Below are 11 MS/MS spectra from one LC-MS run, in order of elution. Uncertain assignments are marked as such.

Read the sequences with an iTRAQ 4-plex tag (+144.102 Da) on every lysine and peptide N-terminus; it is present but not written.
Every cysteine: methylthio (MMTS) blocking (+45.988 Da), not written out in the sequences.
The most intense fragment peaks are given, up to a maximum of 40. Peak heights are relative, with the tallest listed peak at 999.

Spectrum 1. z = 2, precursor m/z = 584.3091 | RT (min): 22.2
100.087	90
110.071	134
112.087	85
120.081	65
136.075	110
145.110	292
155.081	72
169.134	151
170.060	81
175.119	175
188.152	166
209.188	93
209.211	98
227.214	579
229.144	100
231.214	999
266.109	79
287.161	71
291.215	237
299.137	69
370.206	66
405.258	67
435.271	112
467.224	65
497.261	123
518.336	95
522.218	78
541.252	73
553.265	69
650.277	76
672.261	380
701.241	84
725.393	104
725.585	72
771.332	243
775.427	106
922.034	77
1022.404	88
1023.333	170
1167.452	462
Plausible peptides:
- CVEQINK: tentative
Labelled peaks: 291.22 y1, 405.26 y2, 522.22 b3, 650.28 b4, 266.11 a1, 145.11 whole tag

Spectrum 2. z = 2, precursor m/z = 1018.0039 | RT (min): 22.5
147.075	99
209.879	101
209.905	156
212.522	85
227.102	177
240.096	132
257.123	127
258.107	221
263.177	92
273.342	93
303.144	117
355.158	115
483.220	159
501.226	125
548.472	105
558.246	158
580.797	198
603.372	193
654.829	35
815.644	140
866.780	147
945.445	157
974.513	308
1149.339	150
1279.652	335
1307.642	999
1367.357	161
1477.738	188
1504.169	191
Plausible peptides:
- AKDQQDEGFVAGPEQQ: fairly confident
Theoretical neutral mass: 2033.9898 Da; Intensity explained: 65%; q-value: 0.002
Labelled peaks: 147.08 y1, 501.23 y4, 558.25 y5, 603.37 b3, 974.51 b6, 580.80 b8^2, 1307.64 b9, 1477.74 b11, 257.12 y2-H2O, 258.11 y2-NH3, 483.22 y4-H2O, 1279.65 a9, 227.10 internal PE, 355.16 internal PEQ

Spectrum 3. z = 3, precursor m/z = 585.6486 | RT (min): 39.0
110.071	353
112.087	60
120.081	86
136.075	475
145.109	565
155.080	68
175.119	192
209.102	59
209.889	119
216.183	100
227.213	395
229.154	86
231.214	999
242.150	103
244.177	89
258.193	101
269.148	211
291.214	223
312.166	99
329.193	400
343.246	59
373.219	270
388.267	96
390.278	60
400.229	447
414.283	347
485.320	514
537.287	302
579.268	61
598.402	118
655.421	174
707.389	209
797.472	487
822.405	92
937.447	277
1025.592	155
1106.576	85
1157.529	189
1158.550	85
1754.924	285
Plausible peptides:
- VVAALGYDN[Deamidated]GLHAPGR: fairly confident
Theoretical neutral mass: 1753.9233 Da; Intensity explained: 63%
Labelled peaks: 175.12 y1, 329.19 y3, 400.23 y4, 537.29 y5, 269.15 y5^2, 707.39 y7, 937.45 y9, 1157.53 y11, 579.27 y11^2, 244.18 b1, 343.25 b2, 414.28 b3, 485.32 b4, 598.40 b5, 655.42 b6, 312.17 y3-NH3, 216.18 a1, 1754.92 precursor, 155.08 internal PG, 209.10 internal HA, 242.15 internal VAA, 110.07 imm. H, 112.09 imm. R-NH3, 136.08 imm. Y, 145.11 whole tag

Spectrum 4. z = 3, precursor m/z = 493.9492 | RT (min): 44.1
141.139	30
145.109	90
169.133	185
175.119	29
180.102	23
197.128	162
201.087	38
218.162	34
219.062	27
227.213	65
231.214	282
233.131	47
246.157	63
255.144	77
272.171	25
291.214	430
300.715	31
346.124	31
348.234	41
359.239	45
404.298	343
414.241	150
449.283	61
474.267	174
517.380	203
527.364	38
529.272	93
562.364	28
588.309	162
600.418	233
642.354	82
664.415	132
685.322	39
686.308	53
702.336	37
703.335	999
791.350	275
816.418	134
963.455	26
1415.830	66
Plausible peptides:
- DLTDNLM[Oxidation]KIL: leaning
Labelled peaks: 517.38 y3, 664.42 y4, 474.27 b3, 703.34 b5, 816.42 b6, 963.46 b7, 600.42 y4-CH4SO, 685.32 b5-H2O, 686.31 b5-NH3, 145.11 whole tag

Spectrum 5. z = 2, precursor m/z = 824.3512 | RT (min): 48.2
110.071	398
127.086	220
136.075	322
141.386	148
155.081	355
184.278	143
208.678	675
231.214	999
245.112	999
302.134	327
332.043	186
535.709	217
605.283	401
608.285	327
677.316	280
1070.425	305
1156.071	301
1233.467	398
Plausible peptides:
- YHYCPSEYLGPE: fairly confident
Theoretical neutral mass: 1646.6867 Da; Intensity explained: 55%; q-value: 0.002
Labelled peaks: 245.11 y2, 302.13 y3, 608.29 b3, 1070.43 b7, 535.71 b7^2, 1233.47 b8, 127.09 internal GP-CO, 155.08 internal GP, 110.07 imm. H, 136.08 imm. Y

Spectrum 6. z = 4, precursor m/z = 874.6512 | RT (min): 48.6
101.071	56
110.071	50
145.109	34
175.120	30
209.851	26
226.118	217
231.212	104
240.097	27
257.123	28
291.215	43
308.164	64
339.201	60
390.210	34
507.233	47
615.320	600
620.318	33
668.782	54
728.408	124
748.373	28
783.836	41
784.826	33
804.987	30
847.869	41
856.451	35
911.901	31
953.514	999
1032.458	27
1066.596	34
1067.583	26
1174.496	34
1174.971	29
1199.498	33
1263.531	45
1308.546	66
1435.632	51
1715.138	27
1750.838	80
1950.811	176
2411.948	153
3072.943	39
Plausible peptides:
- SQMLQQSSSHVMQQQCCQQLPQIPQQSR isolated at M+3: doubtful
- SQMLQQSSSHVMQ[Deamidated]QQCCQQLPQIPQQSR isolated at M+2: doubtful
- SQMLQQSSSHVMQQ[Deamidated]QCCQQLPQIPQQSR isolated at M+2: doubtful
- SQMLQQ[Deamidated]SSSHVMQQQCCQQLPQIPQQSR isolated at M+2: doubtful
Labelled peaks, taking the likeliest candidate: 175.12 y1, 390.21 y3, 615.32 y5, 308.16 y5^2, 728.41 y6, 856.45 y7, 953.51 y8, 1066.60 y9, 226.12 internal PQ, 257.12 internal QQ, 339.20 internal QLP, 101.07 imm. Q, 110.07 imm. H, 145.11 whole tag

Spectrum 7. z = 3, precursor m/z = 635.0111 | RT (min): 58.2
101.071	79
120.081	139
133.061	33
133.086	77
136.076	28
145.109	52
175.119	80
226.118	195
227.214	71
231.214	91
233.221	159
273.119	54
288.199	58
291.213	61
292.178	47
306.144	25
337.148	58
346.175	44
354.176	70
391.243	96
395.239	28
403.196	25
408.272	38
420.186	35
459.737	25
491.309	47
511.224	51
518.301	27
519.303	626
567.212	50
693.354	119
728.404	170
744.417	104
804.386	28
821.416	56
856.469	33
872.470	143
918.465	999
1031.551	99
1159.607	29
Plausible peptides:
- GSVQPQQLPQFEEIR isolated at M+3: confident
Theoretical neutral mass: 1898.9972 Da; Intensity explained: 43%
Labelled peaks: 175.12 y1, 288.20 y2, 693.35 y5, 821.42 y6, 918.47 y7, 459.74 y7^2, 1031.55 y8, 1159.61 y9, 804.39 y6-NH3, 354.18 internal QPQ, 101.07 imm. Q, 120.08 imm. F, 145.11 whole tag

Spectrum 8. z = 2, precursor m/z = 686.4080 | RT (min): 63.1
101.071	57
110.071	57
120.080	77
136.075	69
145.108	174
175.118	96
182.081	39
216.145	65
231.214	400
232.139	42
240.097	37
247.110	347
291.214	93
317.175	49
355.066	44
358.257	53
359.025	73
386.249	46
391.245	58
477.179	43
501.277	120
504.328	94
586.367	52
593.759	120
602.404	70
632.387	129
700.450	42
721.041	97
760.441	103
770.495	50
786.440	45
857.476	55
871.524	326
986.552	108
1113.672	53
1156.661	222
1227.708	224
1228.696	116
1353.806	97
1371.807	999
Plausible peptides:
- AGLDTALAIVAGR: fairly confident
Theoretical neutral mass: 1370.8003 Da; Intensity explained: 49%
Labelled peaks: 175.12 y1, 232.14 y2, 586.37 y6, 770.50 y8, 871.52 y9, 986.55 y10, 1156.66 y12, 216.15 b1, 386.25 b3, 501.28 b4, 786.44 b7, 857.48 b8, 358.26 a3, 1371.81 precursor, 145.11 whole tag

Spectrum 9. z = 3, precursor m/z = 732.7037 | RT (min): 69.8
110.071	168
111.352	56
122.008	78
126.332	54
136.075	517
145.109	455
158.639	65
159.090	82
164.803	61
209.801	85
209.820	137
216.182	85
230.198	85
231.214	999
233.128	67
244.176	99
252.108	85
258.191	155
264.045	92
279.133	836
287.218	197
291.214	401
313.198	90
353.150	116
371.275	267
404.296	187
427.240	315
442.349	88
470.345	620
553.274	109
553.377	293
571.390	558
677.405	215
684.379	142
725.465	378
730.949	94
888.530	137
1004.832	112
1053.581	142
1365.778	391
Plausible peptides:
- ILVTPGYCNLTTVHNTPY: fairly confident
Theoretical neutral mass: 2195.0877 Da; Intensity explained: 52%; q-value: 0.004
Labelled peaks: 279.13 y2, 258.19 b1, 371.28 b2, 470.35 b3, 571.39 b4, 725.47 b6, 888.53 b7, 553.38 b4-H2O, 230.20 a1, 442.35 a3, 252.11 internal HN, 264.05 internal CN, 110.07 imm. H, 136.08 imm. Y, 145.11 whole tag

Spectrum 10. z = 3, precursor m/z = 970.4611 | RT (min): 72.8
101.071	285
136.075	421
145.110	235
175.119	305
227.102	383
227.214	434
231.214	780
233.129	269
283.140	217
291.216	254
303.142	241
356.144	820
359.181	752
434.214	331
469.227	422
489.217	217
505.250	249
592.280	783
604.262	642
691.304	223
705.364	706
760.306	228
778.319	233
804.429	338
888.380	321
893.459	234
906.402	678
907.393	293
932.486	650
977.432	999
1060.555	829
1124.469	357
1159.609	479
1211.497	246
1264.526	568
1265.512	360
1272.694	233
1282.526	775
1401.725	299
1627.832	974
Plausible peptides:
- DSEQSSQAM[Oxidation]SAPEELVQQVLSAGW[Oxidation]R: leaning
Labelled peaks: 175.12 y1, 434.21 y3, 505.25 y4, 592.28 y5, 705.36 y6, 804.43 y7, 932.49 y8, 1060.56 y9, 1159.61 y10, 1272.69 y11, 1401.73 y12, 1627.83 y14, 893.46 y16^2, 604.26 b4, 691.30 b5, 778.32 b6, 906.40 b7, 977.43 b8, 1124.47 b9, 1211.50 b10, 1282.53 b11, 359.18 y2-H2O, 760.31 b6-H2O, 888.38 b7-H2O, 1264.53 b11-H2O, 1265.51 b11-NH3, 227.10 internal PE, 356.14 internal PEE, 469.23 internal PEEL, 101.07 imm. Q, 145.11 whole tag

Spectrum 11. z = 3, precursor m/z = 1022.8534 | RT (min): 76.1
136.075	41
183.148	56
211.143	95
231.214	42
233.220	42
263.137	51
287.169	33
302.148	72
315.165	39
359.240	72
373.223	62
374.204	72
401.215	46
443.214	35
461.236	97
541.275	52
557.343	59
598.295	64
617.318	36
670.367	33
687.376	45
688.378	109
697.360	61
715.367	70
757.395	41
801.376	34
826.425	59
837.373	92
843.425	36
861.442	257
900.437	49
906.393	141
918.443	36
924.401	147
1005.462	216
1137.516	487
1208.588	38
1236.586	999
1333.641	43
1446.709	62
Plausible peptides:
- TLPTMCSVNVPLYETTTSVPLGVGIGVGA: fairly confident
Theoretical neutral mass: 3065.5609 Da; Intensity explained: 67%; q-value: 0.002; Taxon: Triticum aestivum
Labelled peaks: 359.24 b2, 557.34 b4, 688.38 b5, 837.37 b6, 924.40 b7, 1137.52 b9, 1236.59 b10, 1333.64 b11, 1446.71 b12, 670.37 b5-H2O, 906.39 b7-H2O, 1005.46 b8-H2O, 1208.59 a10, 183.15 internal LP-CO, 211.14 internal LP, 374.20 internal PLY, 136.08 imm. Y

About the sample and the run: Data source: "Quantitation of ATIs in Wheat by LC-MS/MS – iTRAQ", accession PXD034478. The study covers Triticum aestivum and Triticum turgidum subsp. durum. Amylase/trypsin inhibitors (ATIs) were silenced in common wheat (Bobwhite, by RNAi) and durum wheat (Svevo, by CRISPR-Cas9 editing), and controls and silenced lines were compared by several LC-MS/MS quantitation approaches. In this iTRAQ dataset each durum or common wheat repetition combined the control cultivar (two channels) and one silenced line (two channels) in a 4-plex, fractionated into 12 high-pH fractions. Flour extracted with 50% 1-propanol/Tris/DTT (total extractable protein), acetone precipitation, trypsin digestion, iTRAQ 4-plex labelling, high-pH RP fractionation into 12 fractions, nanoLC on PepMap C18 with Q Exactive HF DDA. Proteins were cut into peptides with trypsin. Spectra were acquired on Q Exactive HF.